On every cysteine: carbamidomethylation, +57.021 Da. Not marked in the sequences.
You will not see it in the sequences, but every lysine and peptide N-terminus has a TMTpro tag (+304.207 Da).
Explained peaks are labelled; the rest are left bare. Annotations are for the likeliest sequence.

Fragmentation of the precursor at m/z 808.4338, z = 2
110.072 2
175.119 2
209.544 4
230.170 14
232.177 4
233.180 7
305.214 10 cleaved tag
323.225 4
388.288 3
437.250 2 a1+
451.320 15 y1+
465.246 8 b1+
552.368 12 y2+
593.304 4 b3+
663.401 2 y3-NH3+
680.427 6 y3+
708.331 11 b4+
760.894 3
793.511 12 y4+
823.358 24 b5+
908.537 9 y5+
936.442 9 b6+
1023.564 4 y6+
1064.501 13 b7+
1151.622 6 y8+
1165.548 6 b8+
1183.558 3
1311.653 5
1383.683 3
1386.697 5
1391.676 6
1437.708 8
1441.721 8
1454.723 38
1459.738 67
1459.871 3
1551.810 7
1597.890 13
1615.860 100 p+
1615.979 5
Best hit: CGAN(deam)DLQTK
How sure: 0.99
Theoretical neutral mass: 1614.8533 Da
Explained intensity: 54%
Bond coverage: 7 of 8
Order not shown by the fragments: G2-A3

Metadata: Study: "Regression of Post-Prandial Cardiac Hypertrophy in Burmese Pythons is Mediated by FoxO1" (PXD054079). Source species: Python bivittatus. Conditions of this sample: material: heart ventricle tissue; mixed: pooled feeding timepoints (TMT multiplex). Proteolytic enzyme: trypsin. Measured on Q Exactive HF-X. Multiply charged fragments may be listed at their singly charged m/z, since the data were charge-deconvoluted.